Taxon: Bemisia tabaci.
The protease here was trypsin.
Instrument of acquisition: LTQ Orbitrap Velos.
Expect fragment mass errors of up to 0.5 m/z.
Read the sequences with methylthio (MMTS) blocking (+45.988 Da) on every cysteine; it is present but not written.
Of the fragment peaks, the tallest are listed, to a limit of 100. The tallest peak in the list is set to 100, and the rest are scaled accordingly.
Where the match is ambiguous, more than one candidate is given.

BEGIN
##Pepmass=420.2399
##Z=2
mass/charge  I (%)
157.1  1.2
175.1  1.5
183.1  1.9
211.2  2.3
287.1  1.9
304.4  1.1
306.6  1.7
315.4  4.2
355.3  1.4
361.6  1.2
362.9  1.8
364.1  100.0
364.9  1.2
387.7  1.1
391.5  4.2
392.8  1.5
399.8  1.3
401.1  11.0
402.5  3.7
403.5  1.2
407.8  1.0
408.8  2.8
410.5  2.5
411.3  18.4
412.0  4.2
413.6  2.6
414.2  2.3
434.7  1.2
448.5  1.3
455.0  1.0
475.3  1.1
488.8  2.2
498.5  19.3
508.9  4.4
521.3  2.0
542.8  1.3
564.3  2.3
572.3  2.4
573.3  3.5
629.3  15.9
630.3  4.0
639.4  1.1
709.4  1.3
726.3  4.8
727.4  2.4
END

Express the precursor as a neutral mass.
838.465 Da, which is the difference m/z − 1.00728 multiplied by 2.

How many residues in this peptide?
It has 8 residues.

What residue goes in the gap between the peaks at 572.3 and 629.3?
Peak-to-peak difference 57.0; matches glycine (G), residue mass 57.0.

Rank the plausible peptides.
  IPGPNSVR, probability 0.99

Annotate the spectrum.
572.3 y5, 629.3 y6, 315.4 y6++, 726.3 y7, 364.1 y7++, 211.2 b2, 411.3 prec-H2O++, 630.3 y6 iso1, 727.4 y7 iso1